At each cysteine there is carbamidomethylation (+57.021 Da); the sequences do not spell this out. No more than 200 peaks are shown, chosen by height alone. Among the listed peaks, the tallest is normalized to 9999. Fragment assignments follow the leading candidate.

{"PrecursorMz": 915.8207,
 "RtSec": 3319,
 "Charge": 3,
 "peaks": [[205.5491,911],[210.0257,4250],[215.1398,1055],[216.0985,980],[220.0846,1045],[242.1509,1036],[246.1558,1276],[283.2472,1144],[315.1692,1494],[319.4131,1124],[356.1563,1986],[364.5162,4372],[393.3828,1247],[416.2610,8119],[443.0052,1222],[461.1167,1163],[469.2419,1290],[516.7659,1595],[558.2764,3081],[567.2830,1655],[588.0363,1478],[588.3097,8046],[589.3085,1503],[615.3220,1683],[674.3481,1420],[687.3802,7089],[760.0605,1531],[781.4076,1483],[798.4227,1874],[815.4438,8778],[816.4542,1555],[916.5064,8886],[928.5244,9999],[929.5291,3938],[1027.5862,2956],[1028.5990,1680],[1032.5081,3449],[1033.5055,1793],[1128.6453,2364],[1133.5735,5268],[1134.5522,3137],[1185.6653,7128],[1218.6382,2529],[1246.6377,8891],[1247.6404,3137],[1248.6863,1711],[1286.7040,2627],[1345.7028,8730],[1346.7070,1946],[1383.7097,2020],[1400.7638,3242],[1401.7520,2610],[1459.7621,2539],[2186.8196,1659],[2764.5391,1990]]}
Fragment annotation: 928.5244 = y9, 1246.6377 = b10, 815.4438 = y8, 1345.7028 = b11, 416.2610 = y4, 588.3097 = y6, 1185.6653 = y12, 687.3802 = y7, 1133.5735 = b9, 929.5291 = y9 M+1, 1032.5081 = b8, 1400.7638 = y14, 1247.6404 = b10 M+1, 558.2764 = b9-H2O^2, 1027.5862 = y10, 1286.7040 = y13, 1459.7621 = b12, 1128.6453 = y11, 1383.7097 = y14-NH3, 1346.7070 = b11 M+1, 798.4227 = y8-NH3, 1033.5055 = b8 M+1, 615.3220 = b10-NH3^2, 567.2830 = b9^2, 516.7659 = b8^2, 816.4542 = y8 M+1, 589.3085 = y6 M+1, 315.1692 = int. VNT, 246.1558 = y2, 215.1398 = a2, 242.1509 = int. LQ, 216.0985 = int. NT
Suggested sequence: IEQYNREVTIVNTGTVLQVGDGIAR
Est. probability: 99%
Mods: none; Monoisotopic mass: 2744.4457 Da; Mass error: -2.0 ppm; Protein match: ATP synthase subunit alpha, chloroplastic (atpA, P56757); Position in protein: 17-41; Neutral mass: 2744.440 Da; Order not shown by the fragments: I1-V8, G20-D21, G22-I23, A24-R25

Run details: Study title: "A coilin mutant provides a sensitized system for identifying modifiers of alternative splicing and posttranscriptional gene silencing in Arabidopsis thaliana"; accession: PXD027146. Source species: Arabidopsis thaliana. Sample conditions: strain: Col-0; material: seedlings; time: 2 weeks old. Enzyme used for proteolysis: trypsin. Fragment spectra were generated by HCD and measured on Q Exactive.